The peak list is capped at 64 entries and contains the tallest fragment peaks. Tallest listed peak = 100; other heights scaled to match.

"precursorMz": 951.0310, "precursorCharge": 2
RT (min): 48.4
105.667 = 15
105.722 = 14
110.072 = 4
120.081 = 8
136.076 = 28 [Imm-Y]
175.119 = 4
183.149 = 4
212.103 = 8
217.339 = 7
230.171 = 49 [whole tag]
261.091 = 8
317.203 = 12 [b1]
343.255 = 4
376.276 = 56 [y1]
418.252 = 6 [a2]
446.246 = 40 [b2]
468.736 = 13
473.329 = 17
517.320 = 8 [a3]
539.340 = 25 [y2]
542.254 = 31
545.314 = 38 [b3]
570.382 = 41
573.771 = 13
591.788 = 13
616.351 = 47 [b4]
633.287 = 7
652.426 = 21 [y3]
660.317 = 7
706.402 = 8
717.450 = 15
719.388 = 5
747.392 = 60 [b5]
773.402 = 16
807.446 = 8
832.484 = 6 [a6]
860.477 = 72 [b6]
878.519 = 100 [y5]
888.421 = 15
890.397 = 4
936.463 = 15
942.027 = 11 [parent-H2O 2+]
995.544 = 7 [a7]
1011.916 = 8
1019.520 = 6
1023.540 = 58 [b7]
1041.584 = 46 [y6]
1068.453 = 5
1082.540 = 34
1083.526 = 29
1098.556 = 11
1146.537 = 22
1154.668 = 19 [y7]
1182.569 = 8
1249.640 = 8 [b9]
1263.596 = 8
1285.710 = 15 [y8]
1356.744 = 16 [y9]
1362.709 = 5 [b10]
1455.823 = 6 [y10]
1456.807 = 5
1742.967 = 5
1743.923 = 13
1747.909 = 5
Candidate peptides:
1. (+229.16)-SEVAMLYPELYK(+229.16): very strong, 99%
Modifications: a TMT 6/10/11-plex tag on the N-terminus and a TMT 6/10/11-plex tag on K12
Formula: C83[13C]8H143N15[15N]2O24S
Theoretical neutral mass: 1900.0422 Da
Precursor error: +2.8 ppm
Cleavages seen: 10 of 11
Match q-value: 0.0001
Order not shown by the fragments: P8-E9

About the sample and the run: The sample under study is from Rattus norvegicus. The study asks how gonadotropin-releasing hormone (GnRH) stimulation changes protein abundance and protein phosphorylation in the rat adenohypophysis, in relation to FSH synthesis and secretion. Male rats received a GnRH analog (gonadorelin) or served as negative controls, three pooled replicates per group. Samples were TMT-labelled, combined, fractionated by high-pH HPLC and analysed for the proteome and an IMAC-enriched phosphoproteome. Experimental condition: material: adenohypophysis; multiplexed conditions: negative control and GnRH (gonadorelin) treated. Digestion enzyme: trypsin. Run on Q Exactive HF, fragmented with HCD.